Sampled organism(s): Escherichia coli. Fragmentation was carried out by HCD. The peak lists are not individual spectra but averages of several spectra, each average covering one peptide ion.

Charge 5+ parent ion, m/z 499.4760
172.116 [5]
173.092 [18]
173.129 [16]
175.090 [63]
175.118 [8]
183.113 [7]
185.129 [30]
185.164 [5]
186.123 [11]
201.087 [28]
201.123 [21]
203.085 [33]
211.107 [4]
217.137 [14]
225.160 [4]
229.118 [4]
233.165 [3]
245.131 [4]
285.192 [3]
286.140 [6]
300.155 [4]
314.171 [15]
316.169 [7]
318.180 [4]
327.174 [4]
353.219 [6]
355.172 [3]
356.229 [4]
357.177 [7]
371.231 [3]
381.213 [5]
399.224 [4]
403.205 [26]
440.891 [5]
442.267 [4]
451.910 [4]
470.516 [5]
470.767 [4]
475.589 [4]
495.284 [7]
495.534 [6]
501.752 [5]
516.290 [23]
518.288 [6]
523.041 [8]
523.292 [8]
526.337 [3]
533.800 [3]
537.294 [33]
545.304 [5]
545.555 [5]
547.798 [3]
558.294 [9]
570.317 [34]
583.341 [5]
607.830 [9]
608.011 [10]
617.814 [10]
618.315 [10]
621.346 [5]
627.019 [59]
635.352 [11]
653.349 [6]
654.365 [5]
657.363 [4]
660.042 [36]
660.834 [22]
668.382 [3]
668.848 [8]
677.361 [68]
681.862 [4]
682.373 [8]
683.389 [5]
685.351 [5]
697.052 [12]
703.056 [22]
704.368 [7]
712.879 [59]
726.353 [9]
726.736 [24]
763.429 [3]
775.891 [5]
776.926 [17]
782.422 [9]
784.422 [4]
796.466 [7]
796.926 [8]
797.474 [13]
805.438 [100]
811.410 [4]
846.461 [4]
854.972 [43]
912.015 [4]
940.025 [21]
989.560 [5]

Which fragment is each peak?
805.438 y15^2 | 677.361 y12^2 | 175.090 a2 | 712.879 y13^2 | 627.019 y18^3 | 854.972 y16^2 | 570.317 y16^3 | 537.294 y15^3 | 203.085 b2 | 185.129 int. LA | 201.087 int. AE | 403.205 y4 | 726.736 y21^3 | 516.290 y5 | 703.056 y20^3 | 201.123 int. EV-CO | 940.025 y18^2 | 173.092 int. AE-CO | 776.926 y14^2 | 314.171 int. LAE | 217.137 int. ML-CO | 186.123 int. GK | 608.011 y17^3 | 796.926 y15-NH3^2 | 175.118 y1 | 668.848 y12-NH3^2 | 704.368 y13-NH3^2 | 316.169 b3 | 357.177 int. AEVG | 653.349 y6 | 286.140 int. EVG | 518.288 y14^3 | 356.229 int. VGKA | 475.589 y13^3 | 327.174 y6^2 | 211.107 int. EV-H2O | 300.155 int. AEV | 399.224 int. EVGL | 846.461 y16-NH3^2 | 245.131 int. ML | 229.118 int. EV | 451.910 y12^3 | 285.192 int. VGK

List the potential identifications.
  AMLAEVGLVGKAPGRYNLHLGGNR, 0.99

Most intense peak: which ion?
The ion observed at m/z 805.438 is y15^2. It represents the last 15 residues (GKAPGRYNLHLGGNR), charge 2+.

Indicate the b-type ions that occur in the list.
b2 and b3.